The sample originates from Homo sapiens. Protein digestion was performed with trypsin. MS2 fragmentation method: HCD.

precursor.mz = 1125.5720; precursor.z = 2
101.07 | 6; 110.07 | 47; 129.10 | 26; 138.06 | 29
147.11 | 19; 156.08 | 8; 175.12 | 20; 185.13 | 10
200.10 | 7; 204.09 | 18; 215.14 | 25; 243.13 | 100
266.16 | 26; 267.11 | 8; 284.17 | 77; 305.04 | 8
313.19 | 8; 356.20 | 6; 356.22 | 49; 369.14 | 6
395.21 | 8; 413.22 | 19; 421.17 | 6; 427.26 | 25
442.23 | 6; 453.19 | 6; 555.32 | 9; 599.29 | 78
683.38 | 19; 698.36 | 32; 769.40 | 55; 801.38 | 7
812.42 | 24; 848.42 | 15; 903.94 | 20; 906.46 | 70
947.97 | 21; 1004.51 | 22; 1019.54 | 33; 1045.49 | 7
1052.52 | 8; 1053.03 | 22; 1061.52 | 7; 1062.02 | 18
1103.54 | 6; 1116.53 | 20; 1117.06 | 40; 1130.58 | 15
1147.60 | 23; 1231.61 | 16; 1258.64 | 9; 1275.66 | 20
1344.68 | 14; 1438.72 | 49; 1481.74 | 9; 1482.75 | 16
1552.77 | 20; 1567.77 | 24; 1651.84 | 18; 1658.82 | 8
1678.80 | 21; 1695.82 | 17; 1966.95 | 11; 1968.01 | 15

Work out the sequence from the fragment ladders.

The precursor sits at m/z 1125.5720 with charge 2+, so the neutral mass is 2249.129 Da.

Take water plus a proton (19.018) as the start and read the y series from the C-terminus:
y1 147.11: +128.09 = K
y2 284.17: +137.06 = H
y3 413.22: +129.05 = E
y4 599.29: +186.07 = W
y5 698.36: +99.07 = V
y6 769.40: +71.04 = A
y7 906.46: +137.06 = H
y8 1019.54: +113.08 = L/I
y9 1147.60: +128.06 = Q
y10 1275.66: +128.06 = Q
y11 1438.72: +163.06 = Y
y12 1567.77: +129.05 = E
y13 1695.82: +128.05 = Q
What remains between the final y ion and the whole peptide (MH+)? 554.32 = an open gap

For the b series, read from the N-terminus and start from a proton (1.007):
b2 243.13: +242.12 = a mass that would fit E + L/I, or K + N
b3 356.22: +113.09 = L/I
b4 427.26: +71.04 = A
b5 555.32: +128.06 = Q
b6 683.38: +128.06 = Q
b7 812.42: +129.04 = E
b9 1103.54: +291.12 = a mass that would fit Q + Y
b10 1231.61: +128.07 = Q
b11 1344.68: +113.07 = L/I
b12 1481.74: +137.06 = H
b13 1552.77: +71.03 = A
b14 1651.84: +99.07 = V
b16 1966.95: +315.11 = a mass that would fit E + W
MH+ less water exceeds the last b ion by 265.18, corresponding to an open gap

Putting the steps together: {242.12}LAQQEYQQLHAVWEHK. This is not a full sequence. Mass does not tell L from I, so L stands for either.

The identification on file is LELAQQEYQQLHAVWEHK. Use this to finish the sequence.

LE accounts for the 242.12 gap (calc. 242.127).
Total: 2249.123 Da calculated, 2249.129 Da from the precursor.

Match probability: 0.99
Annotated peaks: 147.11 [y1] | 284.17 [y2] | 413.22 [y3] | 599.29 [y4] | 698.36 [y5] | 769.40 [y6] | 906.46 [y7] | 1019.54 [y8] | 1147.60 [y9] | 1275.66 [y10] | 1438.72 [y11] | 1567.77 [y12] | 1695.82 [y13] | 848.42 [y13++] | 947.97 [y15++] | 1004.51 [y16++] | 243.13 [b2] | 356.22 [b3] | 427.26 [b4] | 555.32 [b5] | 683.38 [b6] | 812.42 [b7] | 1103.54 [b9] | 1231.61 [b10] | 1344.68 [b11] | 1481.74 [b12] | 1552.77 [b13] | 1651.84 [b14] | 1966.95 [b16] | 1052.52 [b17++] | 129.10 [y1-H2O] | 266.16 [y2-H2O] | 395.21 [y3-H2O] | 1130.58 [y9-NH3] | 1258.64 [y10-NH3] | 1678.80 [y13-NH3] | 903.94 [y14-NH3++] | 215.14 [a2] | 1117.06 [precursor-NH3++] | 185.13 [internal LA] | 200.10 [internal AQ] | 267.11 [internal EH] | 313.19 [internal LAQ] | 421.17 [internal QEY] | 442.23 [internal ELAQ] | 453.19 [internal WEH] | 101.07 [imm. Q] | 110.07 [imm. H] | 1482.75 [b12 isotope]